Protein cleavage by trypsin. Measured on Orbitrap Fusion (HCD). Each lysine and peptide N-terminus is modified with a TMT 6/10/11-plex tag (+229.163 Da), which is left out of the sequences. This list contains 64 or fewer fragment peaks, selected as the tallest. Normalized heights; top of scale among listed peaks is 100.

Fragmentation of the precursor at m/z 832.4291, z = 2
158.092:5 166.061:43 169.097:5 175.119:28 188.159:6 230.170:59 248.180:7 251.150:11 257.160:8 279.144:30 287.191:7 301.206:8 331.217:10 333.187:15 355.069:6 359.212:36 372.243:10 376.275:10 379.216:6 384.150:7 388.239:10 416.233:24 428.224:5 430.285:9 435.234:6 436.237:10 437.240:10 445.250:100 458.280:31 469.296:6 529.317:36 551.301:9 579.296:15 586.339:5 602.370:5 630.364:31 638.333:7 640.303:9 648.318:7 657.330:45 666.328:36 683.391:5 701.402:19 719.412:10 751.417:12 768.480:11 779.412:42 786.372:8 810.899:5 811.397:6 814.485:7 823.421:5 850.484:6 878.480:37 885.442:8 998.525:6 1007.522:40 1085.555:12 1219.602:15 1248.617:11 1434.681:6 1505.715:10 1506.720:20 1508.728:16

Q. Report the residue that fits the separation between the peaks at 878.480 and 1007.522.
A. A difference of 129.042 is observed; it matches glutamate (E), residue mass 129.043.

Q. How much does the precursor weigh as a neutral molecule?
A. Multiplying (m/z − 1.00728) by 2 gives a neutral mass of 1662.844 Da.

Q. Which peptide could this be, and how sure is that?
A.
- GEYSLVEPDGNVR | 0.99

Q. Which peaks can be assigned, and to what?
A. [(158.09, "y1-NH3"), (175.12, "y1"), (230.17, "whole tag"), (257.16, "y2-NH3"), (287.19, "b1"), (384.15, "PDGN internal"), (388.24, "a2"), (416.23, "b2"), (428.22, "y4-NH3"), (445.25, "y4"), (551.30, "a3"), (579.30, "b3"), (638.33, "a4"), (640.30, "y6-NH3"), (648.32, "b4-H2O"), (657.33, "y6"), (666.33, "b4"), (751.42, "a5"), (779.41, "b5"), (786.37, "y7"), (823.42, "precursor-H2O^2"), (850.48, "a6"), (878.48, "b6"), (885.44, "y8"), (998.53, "y9"), (1007.52, "b7"), (1085.56, "y10"), (1219.60, "b9"), (1248.62, "y11")]

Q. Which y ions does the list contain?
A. y1, y4, y6, y7, y8, y9, y10 and y11.

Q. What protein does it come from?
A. Cuticular protein 76Bd, isoform C (Cpr76Bd, M9PFX4), residues 1184 to 1196 (not unique: other genes encoding it, 1).

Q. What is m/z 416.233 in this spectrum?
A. The ion at m/z 416.233 is b2, corresponding to the first 2 residues (GE), charge 1+.